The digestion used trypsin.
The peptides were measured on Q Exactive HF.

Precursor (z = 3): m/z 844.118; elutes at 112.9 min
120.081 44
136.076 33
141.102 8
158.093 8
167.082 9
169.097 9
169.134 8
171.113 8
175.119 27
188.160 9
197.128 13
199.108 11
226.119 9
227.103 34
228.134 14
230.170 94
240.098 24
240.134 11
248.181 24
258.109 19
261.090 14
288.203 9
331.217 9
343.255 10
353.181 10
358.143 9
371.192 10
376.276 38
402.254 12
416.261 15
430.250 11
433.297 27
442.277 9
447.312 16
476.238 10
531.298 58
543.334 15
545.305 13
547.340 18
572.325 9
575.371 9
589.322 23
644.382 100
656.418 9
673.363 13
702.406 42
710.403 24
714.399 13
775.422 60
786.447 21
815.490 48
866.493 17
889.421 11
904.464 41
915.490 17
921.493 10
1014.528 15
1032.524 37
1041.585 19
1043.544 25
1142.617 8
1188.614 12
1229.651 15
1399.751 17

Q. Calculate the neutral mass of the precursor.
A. 2529.332 Da. Working: subtract the proton mass 1.00728 from the m/z, then multiply by 3.

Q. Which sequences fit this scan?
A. (tmt)-TAELMEQVGLSVQELQEQLR
Estimated probability: 99%

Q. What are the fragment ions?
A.
y(1)	175.119
y(2)	288.203
y(3)	416.261
y(4)	545.305
y(5)	673.363
y(6)	786.447
y(7)	915.490
y(8)	1043.544
y(9)	1142.617
y(10)	1229.651
y(12)	1399.751
b(1)	331.217
b(2)	402.254
b(3)	531.298
b(4)	644.382
b(5)	775.422
b(6)	904.464
b(7)	1032.524
b(9)	1188.614
y(1)-17	158.093
int. QEL-18	353.181
int. QEL	371.192
cleaved tag	230.170

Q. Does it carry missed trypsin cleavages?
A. No.

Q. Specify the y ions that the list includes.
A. y1, y2, y3, y4, y5, y6, y7, y8, y9, y10 and y12.

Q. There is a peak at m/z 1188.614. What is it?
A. The ion at m/z 1188.614 is b(9), corresponding to the first 9 residues (TAELMEQVG), charge 1+.

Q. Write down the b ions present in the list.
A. b1, b2, b3, b4, b5, b6, b7 and b9.